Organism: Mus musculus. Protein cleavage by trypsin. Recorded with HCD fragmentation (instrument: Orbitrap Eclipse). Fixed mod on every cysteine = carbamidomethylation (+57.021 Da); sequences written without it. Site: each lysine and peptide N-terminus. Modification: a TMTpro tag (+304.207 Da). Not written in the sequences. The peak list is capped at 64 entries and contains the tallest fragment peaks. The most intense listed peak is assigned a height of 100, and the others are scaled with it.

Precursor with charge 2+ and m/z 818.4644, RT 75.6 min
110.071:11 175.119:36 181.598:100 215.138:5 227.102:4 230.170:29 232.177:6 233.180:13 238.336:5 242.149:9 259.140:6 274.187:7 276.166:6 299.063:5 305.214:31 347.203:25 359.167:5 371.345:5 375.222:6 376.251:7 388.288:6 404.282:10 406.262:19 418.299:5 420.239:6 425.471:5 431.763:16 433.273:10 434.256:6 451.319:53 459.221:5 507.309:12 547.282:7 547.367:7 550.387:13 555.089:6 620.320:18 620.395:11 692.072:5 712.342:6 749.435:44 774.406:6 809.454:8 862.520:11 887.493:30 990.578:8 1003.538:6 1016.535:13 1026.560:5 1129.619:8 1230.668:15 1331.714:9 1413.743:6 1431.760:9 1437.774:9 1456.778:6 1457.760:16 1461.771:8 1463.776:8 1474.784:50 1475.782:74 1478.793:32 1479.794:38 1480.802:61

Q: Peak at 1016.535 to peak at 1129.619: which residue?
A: The residue mass of leucine or isoleucine (L/I) is 113.084, which matches the gap of 113.084.

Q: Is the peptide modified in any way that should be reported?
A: No reportable modification.

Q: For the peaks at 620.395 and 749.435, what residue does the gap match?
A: A difference of 129.040 is observed; it matches glutamate (E), residue mass 129.043.

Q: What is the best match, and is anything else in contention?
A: TTIELQVAEATR
Confidence: 0.99

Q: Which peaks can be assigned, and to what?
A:
* 175.119 = y1
* 276.166 = y2
* 347.203 = y3
* 547.282 = y5
* 774.406 = y7
* 887.493 = y8
* 1016.535 = y9
* 1129.619 = y10
* 1230.668 = y11
* 406.262 = b1
* 507.309 = b2
* 620.395 = b3
* 749.435 = b4
* 862.520 = b5
* 990.578 = b6
* 259.140 = y2-17
* 459.221 = y4-17
* 809.454 = precursor-18^2
* 305.214 = cleaved tag

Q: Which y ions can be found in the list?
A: y1, y2, y3, y5, y7, y8, y9, y10 and y11.

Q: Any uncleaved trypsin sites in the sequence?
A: Missed sites: 0.

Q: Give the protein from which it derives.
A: Polymeric immunoglobulin receptor (Pigr, O70570), residues 450 to 461.